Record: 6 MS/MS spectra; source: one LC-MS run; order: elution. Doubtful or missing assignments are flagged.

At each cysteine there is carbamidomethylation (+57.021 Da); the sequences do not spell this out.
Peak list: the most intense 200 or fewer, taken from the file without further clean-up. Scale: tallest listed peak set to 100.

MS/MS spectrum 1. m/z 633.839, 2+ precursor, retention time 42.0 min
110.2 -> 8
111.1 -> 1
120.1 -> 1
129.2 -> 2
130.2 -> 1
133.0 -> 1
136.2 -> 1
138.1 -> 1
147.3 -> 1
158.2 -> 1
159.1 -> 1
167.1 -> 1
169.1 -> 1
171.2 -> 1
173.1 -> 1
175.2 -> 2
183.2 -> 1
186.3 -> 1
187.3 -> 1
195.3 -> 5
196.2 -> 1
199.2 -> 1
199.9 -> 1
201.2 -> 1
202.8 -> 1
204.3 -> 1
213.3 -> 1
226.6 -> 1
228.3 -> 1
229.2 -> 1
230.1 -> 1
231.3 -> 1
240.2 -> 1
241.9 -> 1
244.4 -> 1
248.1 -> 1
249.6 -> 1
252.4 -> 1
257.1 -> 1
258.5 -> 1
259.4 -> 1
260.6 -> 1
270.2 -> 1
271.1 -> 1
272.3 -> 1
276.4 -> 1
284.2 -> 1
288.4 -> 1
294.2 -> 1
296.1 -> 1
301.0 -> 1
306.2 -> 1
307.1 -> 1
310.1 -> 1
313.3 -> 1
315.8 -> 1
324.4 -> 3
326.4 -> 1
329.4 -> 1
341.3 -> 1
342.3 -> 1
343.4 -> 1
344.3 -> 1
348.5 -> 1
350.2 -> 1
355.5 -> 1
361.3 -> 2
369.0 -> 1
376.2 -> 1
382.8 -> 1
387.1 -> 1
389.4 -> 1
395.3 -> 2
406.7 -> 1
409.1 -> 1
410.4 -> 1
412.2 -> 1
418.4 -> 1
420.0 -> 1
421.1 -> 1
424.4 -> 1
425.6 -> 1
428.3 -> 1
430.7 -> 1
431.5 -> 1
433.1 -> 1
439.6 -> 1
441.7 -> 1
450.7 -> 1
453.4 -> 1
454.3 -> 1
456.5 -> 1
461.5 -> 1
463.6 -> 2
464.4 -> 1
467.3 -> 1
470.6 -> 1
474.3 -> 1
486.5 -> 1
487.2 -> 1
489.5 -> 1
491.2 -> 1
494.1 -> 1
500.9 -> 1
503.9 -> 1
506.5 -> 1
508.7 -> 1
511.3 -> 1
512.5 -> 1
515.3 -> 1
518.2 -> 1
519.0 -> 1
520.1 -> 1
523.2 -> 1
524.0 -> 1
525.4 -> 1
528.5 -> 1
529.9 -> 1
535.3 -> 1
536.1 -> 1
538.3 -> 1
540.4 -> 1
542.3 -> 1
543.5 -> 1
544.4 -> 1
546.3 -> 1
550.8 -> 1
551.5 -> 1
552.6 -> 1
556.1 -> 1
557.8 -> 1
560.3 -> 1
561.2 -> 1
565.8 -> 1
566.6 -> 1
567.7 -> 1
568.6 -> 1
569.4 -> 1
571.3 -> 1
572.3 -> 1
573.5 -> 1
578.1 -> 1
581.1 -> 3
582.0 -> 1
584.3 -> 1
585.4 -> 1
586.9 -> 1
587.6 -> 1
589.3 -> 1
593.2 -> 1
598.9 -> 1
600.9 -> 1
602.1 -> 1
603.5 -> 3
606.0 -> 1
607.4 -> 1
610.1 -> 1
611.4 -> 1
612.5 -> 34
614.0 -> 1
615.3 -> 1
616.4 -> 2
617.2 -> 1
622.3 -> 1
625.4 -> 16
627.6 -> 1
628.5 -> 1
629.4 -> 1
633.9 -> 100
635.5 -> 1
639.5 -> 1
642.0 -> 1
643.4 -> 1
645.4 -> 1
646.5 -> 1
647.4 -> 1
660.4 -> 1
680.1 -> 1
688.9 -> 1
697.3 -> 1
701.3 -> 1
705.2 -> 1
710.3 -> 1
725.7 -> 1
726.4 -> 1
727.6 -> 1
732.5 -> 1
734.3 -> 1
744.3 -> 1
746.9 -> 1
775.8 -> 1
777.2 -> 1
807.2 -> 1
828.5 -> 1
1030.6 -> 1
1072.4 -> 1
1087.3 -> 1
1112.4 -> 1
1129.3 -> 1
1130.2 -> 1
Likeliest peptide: HGEAQVK(carb)IWR (highly likely)
Explained intensity: 7% | Backbone bonds with an ion: 8 of 9
Fragment ions: b2+ at 195.3; b3+ at 324.4; y1+ at 175.2; y2+ at 361.3; b4+ at 395.3; b3-H2O+ at 306.2; b5+ at 523.2; y3+ at 474.3; b6+ at 622.3; y5-NH3+ at 727.6; b5+ iso1 at 524.0

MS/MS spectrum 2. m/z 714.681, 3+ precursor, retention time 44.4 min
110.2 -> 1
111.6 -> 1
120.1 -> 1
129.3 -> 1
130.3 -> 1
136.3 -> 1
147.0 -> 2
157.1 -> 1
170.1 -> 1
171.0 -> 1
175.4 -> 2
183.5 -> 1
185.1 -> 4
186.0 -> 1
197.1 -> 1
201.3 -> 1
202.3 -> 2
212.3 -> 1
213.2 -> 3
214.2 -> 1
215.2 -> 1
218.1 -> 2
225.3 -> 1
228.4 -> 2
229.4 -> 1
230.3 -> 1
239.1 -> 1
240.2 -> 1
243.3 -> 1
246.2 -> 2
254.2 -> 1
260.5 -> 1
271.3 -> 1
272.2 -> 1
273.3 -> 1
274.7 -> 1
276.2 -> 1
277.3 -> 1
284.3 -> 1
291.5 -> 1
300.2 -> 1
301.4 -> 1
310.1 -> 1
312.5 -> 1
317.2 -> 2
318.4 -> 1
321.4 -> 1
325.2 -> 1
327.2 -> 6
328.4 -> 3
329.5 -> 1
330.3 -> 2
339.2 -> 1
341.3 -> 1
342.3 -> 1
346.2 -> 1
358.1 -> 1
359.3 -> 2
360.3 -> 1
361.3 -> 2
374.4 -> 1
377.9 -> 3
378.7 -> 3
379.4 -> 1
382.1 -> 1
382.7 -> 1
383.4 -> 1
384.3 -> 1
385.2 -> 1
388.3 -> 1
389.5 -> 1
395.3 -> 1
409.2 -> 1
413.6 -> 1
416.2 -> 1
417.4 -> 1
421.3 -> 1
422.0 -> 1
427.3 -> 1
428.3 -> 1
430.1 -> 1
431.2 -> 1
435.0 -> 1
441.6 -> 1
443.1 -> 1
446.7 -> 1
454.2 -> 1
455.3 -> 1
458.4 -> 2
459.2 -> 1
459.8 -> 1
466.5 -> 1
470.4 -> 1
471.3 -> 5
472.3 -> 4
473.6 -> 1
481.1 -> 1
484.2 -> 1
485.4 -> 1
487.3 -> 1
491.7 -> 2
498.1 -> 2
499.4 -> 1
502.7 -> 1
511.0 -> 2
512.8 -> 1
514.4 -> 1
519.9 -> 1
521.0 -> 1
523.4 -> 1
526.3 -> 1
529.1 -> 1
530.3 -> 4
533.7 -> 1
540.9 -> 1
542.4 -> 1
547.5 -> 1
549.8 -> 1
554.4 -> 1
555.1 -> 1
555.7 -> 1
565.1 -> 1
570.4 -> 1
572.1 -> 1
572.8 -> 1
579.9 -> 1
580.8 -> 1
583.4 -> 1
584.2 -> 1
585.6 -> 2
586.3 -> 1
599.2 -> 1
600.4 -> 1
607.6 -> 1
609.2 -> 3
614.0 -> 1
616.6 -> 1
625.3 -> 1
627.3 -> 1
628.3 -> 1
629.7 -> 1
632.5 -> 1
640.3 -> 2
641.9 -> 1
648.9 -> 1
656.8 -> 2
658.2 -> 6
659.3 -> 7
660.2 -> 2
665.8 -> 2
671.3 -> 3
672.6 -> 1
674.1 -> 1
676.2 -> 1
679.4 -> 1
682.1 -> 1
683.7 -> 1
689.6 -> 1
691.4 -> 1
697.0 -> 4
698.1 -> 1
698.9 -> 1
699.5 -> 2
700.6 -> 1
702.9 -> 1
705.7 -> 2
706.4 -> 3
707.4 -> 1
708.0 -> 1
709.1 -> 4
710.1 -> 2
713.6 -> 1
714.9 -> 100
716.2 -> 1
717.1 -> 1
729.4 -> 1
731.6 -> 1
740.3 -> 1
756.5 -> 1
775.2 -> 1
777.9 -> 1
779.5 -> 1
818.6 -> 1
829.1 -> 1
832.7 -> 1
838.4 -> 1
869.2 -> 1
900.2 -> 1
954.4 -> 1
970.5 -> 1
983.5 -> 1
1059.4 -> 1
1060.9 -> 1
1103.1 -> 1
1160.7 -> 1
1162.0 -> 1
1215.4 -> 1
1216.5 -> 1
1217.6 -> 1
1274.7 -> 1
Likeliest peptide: RPEFQPLLTESESEHGER isolated at M+1 (more likely than not) or RPEFQ(deam)PLLTESESEHGER (less likely)
The 1 Da shift has two readings: isotope or deamidation.
Fragment ions for the first candidate: b5+ at 658.2; b6++ at 378.7; y3+ at 361.3; y4+ at 498.1; y5+ at 627.3; imm. H at 110.2; imm. F at 120.1; y10++ at 580.8; y9+ at 1059.4; b2+ at 254.2

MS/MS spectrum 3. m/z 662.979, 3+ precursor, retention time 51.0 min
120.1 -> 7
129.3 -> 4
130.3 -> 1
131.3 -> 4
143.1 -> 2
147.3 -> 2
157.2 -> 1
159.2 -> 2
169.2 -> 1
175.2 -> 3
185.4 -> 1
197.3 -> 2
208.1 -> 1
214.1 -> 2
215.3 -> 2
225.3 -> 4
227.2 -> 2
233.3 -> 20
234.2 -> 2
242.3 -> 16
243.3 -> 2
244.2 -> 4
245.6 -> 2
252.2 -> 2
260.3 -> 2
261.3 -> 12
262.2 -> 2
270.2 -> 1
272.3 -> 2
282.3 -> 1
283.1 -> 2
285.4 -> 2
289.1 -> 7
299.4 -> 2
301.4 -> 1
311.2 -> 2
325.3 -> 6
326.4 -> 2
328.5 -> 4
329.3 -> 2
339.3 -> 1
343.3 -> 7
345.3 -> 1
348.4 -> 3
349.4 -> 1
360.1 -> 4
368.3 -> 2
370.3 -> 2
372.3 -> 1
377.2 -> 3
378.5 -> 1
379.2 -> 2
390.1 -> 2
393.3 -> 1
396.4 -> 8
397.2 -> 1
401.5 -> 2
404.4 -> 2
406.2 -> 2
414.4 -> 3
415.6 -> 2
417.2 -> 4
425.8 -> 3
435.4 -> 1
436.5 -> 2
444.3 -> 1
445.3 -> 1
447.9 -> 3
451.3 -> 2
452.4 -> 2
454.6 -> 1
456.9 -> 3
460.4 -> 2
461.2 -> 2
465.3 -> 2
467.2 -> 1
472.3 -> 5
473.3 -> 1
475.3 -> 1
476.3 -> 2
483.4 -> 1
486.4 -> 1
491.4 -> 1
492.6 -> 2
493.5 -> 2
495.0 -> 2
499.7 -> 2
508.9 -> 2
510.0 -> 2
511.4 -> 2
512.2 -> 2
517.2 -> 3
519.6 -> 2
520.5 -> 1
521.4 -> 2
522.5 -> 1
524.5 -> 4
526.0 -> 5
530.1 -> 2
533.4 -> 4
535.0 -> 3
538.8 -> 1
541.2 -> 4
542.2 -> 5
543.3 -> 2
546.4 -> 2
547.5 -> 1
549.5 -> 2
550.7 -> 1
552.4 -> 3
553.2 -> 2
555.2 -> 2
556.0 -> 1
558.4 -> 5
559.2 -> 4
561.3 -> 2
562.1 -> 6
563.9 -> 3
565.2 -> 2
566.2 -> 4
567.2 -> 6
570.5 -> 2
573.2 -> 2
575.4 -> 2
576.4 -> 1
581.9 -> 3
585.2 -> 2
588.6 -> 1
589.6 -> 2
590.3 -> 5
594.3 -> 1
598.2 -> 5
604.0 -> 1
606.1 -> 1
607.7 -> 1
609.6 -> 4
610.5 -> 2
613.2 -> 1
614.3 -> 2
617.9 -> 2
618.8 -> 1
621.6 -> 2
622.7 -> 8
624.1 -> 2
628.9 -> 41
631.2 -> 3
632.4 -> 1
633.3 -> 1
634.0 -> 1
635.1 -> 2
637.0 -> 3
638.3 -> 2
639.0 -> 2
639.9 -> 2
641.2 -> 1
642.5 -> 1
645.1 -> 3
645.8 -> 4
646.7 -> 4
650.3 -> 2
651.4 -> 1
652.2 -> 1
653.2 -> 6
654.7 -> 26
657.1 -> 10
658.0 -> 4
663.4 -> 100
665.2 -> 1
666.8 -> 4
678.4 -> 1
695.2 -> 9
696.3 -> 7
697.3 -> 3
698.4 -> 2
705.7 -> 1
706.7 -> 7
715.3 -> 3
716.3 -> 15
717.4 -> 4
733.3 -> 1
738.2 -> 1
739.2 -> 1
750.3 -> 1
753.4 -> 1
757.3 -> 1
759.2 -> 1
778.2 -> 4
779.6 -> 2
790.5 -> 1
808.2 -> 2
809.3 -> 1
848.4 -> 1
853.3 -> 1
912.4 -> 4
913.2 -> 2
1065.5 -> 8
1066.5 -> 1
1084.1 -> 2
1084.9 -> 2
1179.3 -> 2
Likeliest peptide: KWEN(deam)PPPSNAGLEDFER (about even) or KWENPPPSN(deam)AGLEDFER (less likely)
The fragments leave the site open.
Fragment ions for the first candidate: prec-H2O+++ at 657.1; y5+ at 695.2; imm. F at 120.1; b10++ at 562.1; b11++ at 590.3; b4-NH3+ at 542.2; y9++ at 526.0; y12++ at 666.8; b12++ at 646.7; b4-H2O+ at 541.2; y4+ at 566.2; y1+ at 175.2; y3+ at 451.3; imm. W at 159.2; b4-NH3+ iso1 at 543.3; b3+ at 444.3; b6+ at 753.4

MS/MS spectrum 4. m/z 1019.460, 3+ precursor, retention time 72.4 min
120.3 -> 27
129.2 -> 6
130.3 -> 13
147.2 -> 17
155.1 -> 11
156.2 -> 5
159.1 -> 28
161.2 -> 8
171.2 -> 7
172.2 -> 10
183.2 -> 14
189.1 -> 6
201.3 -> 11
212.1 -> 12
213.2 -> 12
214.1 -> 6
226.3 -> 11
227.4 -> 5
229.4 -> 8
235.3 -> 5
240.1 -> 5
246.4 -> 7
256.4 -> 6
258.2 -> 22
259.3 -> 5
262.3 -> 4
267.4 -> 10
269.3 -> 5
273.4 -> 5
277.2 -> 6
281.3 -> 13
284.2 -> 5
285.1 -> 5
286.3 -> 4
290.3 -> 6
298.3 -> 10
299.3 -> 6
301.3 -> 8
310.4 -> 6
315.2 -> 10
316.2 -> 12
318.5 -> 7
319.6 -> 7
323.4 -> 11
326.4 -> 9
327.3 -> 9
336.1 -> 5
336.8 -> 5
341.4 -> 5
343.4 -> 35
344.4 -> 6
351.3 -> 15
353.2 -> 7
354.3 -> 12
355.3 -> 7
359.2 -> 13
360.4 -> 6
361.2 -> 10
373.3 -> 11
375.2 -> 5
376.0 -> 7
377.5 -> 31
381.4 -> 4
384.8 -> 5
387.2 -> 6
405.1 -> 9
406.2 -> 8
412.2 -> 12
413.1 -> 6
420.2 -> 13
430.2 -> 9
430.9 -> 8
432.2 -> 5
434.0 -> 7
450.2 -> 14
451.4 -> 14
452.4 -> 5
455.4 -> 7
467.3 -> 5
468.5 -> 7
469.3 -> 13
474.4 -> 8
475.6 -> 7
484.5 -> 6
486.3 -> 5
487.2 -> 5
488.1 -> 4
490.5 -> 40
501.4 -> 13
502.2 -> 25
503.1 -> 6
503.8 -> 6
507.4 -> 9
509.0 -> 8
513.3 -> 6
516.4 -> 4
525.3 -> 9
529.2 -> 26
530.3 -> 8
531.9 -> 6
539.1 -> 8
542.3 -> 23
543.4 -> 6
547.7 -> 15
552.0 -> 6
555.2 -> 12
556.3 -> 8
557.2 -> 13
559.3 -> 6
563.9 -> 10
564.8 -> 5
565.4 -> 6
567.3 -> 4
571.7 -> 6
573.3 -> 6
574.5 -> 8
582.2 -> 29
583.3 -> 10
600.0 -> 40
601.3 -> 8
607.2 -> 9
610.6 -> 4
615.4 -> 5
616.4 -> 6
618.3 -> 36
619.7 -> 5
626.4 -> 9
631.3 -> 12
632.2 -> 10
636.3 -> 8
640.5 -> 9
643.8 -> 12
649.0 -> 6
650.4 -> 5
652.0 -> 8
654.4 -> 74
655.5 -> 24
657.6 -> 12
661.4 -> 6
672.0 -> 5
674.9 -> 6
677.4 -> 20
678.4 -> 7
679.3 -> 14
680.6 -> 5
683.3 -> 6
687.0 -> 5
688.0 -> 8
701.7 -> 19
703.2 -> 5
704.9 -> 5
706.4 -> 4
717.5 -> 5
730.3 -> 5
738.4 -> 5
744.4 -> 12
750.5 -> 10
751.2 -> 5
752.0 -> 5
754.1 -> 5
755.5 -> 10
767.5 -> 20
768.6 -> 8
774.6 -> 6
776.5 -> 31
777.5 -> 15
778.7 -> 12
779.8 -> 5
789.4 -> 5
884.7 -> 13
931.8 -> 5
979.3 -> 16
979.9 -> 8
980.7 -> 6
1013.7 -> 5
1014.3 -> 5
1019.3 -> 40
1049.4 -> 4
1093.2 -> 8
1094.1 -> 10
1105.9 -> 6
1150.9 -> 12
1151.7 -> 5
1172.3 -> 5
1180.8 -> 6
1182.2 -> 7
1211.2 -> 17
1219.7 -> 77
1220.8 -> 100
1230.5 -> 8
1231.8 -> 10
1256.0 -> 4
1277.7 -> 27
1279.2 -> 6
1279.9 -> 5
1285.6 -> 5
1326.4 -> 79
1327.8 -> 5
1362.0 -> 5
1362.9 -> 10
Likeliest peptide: STSGPGMPMNWPQFEEWNPDLPHTTAK isolated at M+1 (less likely) or STSGPGMPMNWPQFEEWN(deam)PDLPHTTAK (less likely) or STSGPGMPMN(deam)WPQFEEWNPDLPHTTAK (less likely) or STSGPGMPMNWPQ(deam)FEEWNPDLPHTTAK (less likely)
Fragment ions for the first candidate: y20++ at 1219.7; y6+ at 654.4; y9++ at 490.5; b7+ at 618.3; imm. W at 159.1; imm. F at 120.3; y6+ iso1 at 655.5; y7+ at 767.5; y1+ at 147.2; y5+ at 557.2; b6-H2O+ at 469.3; y4+ at 420.2; b5-H2O+ at 412.2; b4-H2O+ at 315.2; y7-NH3+ at 750.5; b5+ at 430.2; y11++ at 640.5; y7+ iso1 at 768.6; b2+ at 189.1; b6+ at 487.2

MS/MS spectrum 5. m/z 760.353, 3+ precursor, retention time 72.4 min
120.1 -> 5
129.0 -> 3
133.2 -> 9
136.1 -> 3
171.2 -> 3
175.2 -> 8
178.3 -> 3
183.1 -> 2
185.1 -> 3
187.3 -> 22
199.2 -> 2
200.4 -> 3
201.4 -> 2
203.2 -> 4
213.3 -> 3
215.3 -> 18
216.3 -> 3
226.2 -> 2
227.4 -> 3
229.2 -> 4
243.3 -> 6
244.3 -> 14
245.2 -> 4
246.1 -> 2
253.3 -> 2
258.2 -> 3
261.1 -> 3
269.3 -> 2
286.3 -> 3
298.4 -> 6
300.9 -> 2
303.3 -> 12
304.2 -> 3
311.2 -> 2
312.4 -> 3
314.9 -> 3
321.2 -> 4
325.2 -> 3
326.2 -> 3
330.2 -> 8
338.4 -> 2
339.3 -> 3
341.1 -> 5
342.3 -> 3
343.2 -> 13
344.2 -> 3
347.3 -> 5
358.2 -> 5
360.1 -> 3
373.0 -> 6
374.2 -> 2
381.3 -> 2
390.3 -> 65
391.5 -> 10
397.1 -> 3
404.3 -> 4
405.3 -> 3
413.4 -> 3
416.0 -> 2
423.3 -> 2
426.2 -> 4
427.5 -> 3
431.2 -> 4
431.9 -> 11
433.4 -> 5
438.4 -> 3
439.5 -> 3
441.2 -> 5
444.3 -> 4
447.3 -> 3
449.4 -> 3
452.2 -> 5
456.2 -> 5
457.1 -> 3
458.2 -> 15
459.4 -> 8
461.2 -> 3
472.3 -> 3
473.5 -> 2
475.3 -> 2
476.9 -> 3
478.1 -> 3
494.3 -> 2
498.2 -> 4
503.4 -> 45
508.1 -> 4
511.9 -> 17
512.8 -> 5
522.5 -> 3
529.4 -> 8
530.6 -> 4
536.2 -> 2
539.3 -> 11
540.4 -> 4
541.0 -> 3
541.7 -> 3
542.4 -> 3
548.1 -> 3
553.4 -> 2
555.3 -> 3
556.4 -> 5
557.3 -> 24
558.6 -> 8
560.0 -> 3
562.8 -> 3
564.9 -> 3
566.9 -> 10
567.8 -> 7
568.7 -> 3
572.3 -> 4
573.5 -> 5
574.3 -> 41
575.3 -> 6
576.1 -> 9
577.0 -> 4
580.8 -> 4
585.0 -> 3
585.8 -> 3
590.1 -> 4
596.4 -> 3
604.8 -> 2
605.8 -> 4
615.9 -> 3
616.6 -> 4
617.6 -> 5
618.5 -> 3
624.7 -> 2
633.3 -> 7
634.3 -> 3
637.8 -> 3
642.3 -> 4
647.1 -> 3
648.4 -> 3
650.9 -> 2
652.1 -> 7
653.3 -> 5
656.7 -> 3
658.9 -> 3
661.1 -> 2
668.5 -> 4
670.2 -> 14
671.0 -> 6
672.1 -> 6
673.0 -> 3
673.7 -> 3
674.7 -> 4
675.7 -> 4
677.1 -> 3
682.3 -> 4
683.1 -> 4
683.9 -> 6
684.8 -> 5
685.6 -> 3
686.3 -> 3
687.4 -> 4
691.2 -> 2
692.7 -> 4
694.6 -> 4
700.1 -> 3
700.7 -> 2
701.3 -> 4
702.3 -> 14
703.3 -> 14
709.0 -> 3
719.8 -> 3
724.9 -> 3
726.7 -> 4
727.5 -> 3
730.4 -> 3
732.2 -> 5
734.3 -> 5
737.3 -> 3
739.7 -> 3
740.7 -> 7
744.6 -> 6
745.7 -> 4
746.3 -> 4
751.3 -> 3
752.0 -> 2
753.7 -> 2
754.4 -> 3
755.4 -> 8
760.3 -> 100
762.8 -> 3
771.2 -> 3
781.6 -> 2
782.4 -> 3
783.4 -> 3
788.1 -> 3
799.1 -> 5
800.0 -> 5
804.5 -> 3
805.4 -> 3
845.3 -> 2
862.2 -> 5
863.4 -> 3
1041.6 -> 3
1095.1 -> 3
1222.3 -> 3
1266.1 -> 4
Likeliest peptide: TLDQVLEDVDQCCQALSQR isolated at M+1 (highly likely)
Explained intensity: 32% | Backbone bonds with an ion: 15 of 18
Fragment ions: y3+ at 390.3; y4+ at 503.4; y5+ at 574.3; b5+ at 557.3; a2+ at 187.3; b2+ at 215.3; y8++ at 511.9; b4+ at 458.2; y6+ at 702.3; y2+ at 303.3; y7++ at 431.9; b5-H2O+ at 539.3; y9-H2O++ at 566.9; y3+ iso1 at 391.5; y9++ at 576.1; y1+ at 175.2; b3+ at 330.2; a5+ at 529.4; y10++ at 633.3; y12++ at 740.7; y5+ iso1 at 575.3

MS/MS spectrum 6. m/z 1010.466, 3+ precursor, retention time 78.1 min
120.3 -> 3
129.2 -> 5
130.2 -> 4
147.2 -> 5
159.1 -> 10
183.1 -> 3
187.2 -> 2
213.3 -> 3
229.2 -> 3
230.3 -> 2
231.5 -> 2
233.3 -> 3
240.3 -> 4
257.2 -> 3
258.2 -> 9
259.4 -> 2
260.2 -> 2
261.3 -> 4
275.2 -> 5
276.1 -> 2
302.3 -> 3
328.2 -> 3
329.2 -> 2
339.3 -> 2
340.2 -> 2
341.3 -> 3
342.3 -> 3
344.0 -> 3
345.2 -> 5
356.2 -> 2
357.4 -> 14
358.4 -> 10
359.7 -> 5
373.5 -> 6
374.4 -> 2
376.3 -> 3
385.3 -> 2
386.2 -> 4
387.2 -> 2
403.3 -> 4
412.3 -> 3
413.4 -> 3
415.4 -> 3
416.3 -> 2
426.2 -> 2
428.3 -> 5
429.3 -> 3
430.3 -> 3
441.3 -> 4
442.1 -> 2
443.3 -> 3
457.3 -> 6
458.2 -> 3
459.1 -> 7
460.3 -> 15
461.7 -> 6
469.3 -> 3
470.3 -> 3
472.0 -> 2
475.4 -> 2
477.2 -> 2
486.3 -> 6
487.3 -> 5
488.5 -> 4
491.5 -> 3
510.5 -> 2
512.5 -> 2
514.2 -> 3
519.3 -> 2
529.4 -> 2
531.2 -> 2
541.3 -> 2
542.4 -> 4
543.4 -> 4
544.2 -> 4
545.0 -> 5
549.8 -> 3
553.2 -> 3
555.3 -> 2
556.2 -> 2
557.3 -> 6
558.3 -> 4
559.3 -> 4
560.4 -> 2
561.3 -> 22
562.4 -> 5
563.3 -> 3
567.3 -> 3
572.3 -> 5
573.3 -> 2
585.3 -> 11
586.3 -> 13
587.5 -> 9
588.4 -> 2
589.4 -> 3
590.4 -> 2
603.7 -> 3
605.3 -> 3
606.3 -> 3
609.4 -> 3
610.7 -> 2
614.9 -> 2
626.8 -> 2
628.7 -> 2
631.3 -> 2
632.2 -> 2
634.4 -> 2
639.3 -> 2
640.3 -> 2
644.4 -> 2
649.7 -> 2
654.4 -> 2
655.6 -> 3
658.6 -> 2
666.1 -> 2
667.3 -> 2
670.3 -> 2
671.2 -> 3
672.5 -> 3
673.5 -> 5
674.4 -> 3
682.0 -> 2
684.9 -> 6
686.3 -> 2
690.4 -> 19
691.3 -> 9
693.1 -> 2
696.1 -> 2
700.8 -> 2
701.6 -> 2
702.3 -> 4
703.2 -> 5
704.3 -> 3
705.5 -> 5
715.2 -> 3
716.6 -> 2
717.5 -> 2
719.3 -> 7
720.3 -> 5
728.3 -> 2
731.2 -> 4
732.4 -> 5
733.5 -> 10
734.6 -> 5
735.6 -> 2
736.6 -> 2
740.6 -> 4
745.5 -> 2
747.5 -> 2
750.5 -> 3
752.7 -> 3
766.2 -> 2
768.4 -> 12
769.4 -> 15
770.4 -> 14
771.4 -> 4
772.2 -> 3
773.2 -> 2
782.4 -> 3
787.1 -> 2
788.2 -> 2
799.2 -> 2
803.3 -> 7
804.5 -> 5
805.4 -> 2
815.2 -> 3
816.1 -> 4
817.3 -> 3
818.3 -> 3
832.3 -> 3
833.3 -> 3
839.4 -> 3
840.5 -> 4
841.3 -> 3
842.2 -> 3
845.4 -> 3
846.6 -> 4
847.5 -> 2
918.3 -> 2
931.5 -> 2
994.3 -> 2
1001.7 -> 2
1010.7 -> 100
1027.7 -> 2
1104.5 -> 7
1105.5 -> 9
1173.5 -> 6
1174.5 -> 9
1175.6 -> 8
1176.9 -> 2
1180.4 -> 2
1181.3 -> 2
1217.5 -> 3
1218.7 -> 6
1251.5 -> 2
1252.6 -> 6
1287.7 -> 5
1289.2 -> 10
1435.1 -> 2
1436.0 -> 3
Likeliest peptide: FLDDNNIVTSSGDTTCALWDIETGQQK isolated at M+1 (less likely) or FLDDN(deam)NIVTSSGDTTCALWDIETGQQK (less likely) or FLDDNN(deam)IVTSSGDTTCALWDIETGQQK (less likely)
Fragment ions for the first candidate: y5+ at 561.3; y6+ at 690.4; y4+ at 460.3; imm. W at 159.1; y2-NH3+ at 258.2; y7+ at 803.3; b6+ at 719.3; y9+ at 1104.5; y1+ at 147.2; y5+ iso1 at 562.4; y2+ at 275.2; y7+ iso1 at 804.5; b6-NH3+ at 702.3; y3+ at 403.3; y2-H2O+ at 257.2; b5+ at 605.3; b7+ at 832.3; b8+ at 931.5

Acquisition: Species: Mus musculus. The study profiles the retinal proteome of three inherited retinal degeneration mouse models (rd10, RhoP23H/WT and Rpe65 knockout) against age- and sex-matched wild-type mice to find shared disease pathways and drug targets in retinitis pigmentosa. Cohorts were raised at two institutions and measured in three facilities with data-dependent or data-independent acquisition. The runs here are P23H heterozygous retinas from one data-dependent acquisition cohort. enzyme=trypsin. The peptide ions were fragmented by HCD; the mass spectrometer was Orbitrap Fusion Lumos. Fragment masses are of low resolution, good to about 0.5 m/z.